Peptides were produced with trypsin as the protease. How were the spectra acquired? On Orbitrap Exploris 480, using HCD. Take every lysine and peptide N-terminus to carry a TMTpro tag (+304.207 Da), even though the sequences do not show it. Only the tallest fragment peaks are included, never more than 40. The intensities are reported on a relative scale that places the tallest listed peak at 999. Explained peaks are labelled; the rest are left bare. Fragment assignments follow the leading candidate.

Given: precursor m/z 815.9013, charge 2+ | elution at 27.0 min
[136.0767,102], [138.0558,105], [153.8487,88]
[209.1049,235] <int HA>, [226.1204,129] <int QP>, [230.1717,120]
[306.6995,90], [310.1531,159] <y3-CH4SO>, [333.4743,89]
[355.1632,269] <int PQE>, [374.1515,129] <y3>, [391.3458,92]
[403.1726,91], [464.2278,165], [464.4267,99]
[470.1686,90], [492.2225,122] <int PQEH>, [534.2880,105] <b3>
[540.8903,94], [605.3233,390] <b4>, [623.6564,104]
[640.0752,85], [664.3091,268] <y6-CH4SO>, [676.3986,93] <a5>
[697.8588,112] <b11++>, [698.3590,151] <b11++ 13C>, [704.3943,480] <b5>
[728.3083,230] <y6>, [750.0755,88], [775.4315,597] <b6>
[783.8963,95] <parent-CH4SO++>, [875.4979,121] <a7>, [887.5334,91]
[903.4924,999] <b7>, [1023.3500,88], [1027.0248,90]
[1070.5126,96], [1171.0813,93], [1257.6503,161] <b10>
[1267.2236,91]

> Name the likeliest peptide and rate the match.
GGDAVAQPQEHAM[Oxidation], probability 99%